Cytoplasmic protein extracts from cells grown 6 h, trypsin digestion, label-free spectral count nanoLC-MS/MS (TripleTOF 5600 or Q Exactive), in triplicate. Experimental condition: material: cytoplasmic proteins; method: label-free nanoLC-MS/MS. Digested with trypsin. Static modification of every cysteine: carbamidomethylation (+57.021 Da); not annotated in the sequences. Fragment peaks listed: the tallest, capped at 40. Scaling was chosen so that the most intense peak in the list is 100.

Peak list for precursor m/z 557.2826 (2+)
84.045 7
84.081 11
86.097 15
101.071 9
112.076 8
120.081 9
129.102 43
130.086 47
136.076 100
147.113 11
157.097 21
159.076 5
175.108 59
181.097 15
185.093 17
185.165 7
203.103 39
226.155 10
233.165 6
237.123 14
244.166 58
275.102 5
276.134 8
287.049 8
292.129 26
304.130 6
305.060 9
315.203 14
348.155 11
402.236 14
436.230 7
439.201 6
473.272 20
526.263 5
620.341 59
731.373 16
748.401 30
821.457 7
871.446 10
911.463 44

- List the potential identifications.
  TTYQFASAPK
Probability: 99%
Close rivals: none in contention

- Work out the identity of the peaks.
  {"imm(Q-NH3)": 84.045, "imm(K-NH3)": 84.081, "imm(Q)": 101.071, "imm(F)": 120.081, "y1-H2O+": 129.102, "y1-NH3+": 130.086, "imm(Y)": 136.076, "y1+": 147.113, "int AS": 159.076, "a2+": 175.108, "b2-H2O+": 185.093, "b2+": 203.103, "y2-H2O+": 226.155, "y2+": 244.166, "int QF": 276.134, "int YQ": 292.129, "y3+": 315.203, "b3-H2O+": 348.155, "y4+": 402.236, "int YQF": 439.201, "y5+": 473.272, "y6+": 620.341, "y7-NH3+": 731.373, "y7+": 748.401, "y8+": 911.463}

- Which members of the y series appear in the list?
  y1, y2, y3, y4, y5, y6, y7 and y8.

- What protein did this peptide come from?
  Exported protein (CV021_12380, A0A0D1GQ07), residues 146 to 155; it is shared, with other genes numbering 5.

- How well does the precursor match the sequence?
  m/z calculated: 557.2824. Resulting error: +0.4 ppm.

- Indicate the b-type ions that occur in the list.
  b2.